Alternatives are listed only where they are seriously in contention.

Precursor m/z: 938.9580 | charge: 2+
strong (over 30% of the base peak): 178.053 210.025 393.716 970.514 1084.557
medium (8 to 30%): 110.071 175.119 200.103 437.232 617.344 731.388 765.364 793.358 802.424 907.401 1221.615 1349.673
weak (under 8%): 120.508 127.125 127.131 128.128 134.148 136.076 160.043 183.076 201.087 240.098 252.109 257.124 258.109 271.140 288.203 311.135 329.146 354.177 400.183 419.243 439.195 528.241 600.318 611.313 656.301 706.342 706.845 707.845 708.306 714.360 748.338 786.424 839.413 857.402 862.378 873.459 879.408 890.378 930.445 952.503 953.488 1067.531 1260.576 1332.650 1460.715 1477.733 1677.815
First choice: AQAEQQHNPAANPTMIR
ID confidence: secure
Mods: none; Molecular formula: C77H125N27O26S; Monoisotopic mass: 1875.9010 Da; Cleavages seen: 14 of 16; Taxon: Mus musculus; Observed mass: 1875.901 Da; Stretches of unproven order: A1-Q2, P13-T14
Peak identities:
y9 970.51
y10 1084.56
y11 1221.62
y5 617.34
b2 200.10
b8 907.40
y12 1349.67
Imm-H 110.07
y1 175.12
y6 731.39
b7 793.36
y7 802.42
a7 765.36
y8 2+ 437.23
y8 873.46
b4 400.18
b5 528.24
b6 656.30
b3 271.14
QAE internal 329.15
y10-NH3 1067.53
b12 1260.58
y13 1477.73
a8 879.41
y5-NH3 600.32
b2-NH3 183.08
y9-NH3 953.49
QQ internal 257.12
y15 1677.82
HN internal 252.11
AE internal 201.09
y2 288.20
y6-NH3 714.36
y3 419.24
b8-NH3 890.38
y12-NH3 1332.65
y11 2+ 611.31
EQ-H2O internal 240.10
y9-H2O 952.50
EQ internal 258.11
precursor-NH3 2+ 930.45
y15 2+ 839.41
QAE-H2O internal 311.14
y13-NH3 1460.72
NPAA internal 354.18

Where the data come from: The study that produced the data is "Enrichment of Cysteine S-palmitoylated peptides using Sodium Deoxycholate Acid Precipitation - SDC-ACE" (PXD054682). Organisms in this study: Acyrthosiphon pisum and Mus musculus. Recorded for this sample: material: tissue membrane protein fraction (pooled TMT mix of six tissues); tmt channels: kidney, heart, brain, liver, brown adipose tissue, white adipose tissue (2 replicates each), tissue mixture; extract: SDC-ACE enriched de-palmitoylated peptides; method: TMTpro labelling, high pH RP fractionation, Orbitrap Exploris 480, HCD; fraction: high pH fraction 02. The sample was digested using trypsin. Frag. method: HCD.